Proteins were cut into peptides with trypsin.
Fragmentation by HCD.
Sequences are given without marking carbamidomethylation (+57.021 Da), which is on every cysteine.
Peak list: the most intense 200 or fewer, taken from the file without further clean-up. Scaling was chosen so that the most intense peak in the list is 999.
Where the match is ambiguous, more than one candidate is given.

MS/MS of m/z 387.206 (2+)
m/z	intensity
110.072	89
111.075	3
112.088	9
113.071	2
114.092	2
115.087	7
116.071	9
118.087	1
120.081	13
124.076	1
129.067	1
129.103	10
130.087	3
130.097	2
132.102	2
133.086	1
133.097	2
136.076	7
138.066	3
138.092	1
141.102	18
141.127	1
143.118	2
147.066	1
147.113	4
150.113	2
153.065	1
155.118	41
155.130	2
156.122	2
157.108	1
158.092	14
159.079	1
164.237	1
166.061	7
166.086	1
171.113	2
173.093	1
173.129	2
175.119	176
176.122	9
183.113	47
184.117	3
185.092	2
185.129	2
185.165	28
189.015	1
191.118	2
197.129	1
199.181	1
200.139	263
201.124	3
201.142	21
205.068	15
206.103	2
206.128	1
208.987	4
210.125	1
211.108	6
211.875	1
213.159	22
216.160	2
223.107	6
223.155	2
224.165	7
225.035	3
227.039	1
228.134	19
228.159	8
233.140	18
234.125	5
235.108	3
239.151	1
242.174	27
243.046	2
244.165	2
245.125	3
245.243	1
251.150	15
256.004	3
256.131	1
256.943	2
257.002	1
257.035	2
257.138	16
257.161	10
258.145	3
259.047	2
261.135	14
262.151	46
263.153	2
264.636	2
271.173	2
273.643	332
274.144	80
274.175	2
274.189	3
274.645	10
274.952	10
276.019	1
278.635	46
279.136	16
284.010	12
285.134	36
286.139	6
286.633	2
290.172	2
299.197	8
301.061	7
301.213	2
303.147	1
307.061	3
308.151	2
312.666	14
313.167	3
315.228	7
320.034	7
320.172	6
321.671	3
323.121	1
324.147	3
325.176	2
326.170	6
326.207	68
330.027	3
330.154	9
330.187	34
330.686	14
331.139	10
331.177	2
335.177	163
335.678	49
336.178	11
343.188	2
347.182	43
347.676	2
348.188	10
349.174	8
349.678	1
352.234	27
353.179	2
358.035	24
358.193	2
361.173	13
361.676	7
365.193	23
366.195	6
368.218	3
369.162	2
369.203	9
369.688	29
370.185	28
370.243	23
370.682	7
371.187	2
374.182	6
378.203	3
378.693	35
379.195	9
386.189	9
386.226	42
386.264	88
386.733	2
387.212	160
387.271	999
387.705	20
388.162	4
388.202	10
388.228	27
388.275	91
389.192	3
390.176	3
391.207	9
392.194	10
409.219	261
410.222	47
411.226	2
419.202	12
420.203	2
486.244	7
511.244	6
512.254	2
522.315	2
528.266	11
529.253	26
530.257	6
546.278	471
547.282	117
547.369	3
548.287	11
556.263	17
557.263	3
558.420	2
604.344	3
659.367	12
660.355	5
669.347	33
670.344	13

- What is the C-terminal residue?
  Arginine, i.e. R.

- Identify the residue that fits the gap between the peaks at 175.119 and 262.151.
  That is a gap of 87.032, so it matches serine (S) (residue mass 87.032).

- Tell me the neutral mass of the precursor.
  Applying (m/z − 1.00728) × 2 yields 772.397 Da.

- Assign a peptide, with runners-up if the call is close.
  NIHFSR
Conf.: firm, 98%

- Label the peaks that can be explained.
  546.278 y4; 273.643 y4++; 200.139 a2; 409.219 y3; 175.119 y1; 547.282 y4 M+1; 110.072 imm. H; 274.144 y4++ M+1; 410.222 y3 M+1; 262.151 y2; 347.182 b3-H2O; 285.134 int. HF; 378.693 precursor-NH3++; 330.187 y5++; 529.253 y4-NH3; 365.193 b3; 201.142 a2 M+1; 228.134 b2; 257.138 int. HF-CO; 251.150 int. IH; 330.686 y5++ M+1; 158.092 y1-NH3; 120.081 imm. F; 659.367 y5; 548.287 y4 M+2; 528.266 y4-H2O; 348.188 b3-H2O M+1; 392.194 y3-NH3; 274.645 y4++ M+2; 391.207 y3-H2O; 379.195 precursor-NH3++ M+1; 176.122 y1 M+1; 112.088 imm. R-NH3; 211.108 b2-NH3; 530.257 y4-NH3 M+1; 286.139 int. HF M+1; 366.195 b3 M+1; 235.108 int. FS; 321.671 y5-NH3++; 111.075 imm. H M+1; 245.125 y2-NH3; 378.203 precursor-H2O++; 411.226 y3 M+2; 223.155 int. IH-CO; 263.153 y2 M+1; 264.636 y4-H2O++; 157.108 y1-H2O; 210.125 b2-H2O

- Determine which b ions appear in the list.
  b2 and b3.

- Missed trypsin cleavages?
  The peptide contains none.

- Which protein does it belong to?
  ATP-dependent DNA helicase DDX31 (DDX31, Q9H8H2), residues 376 to 381.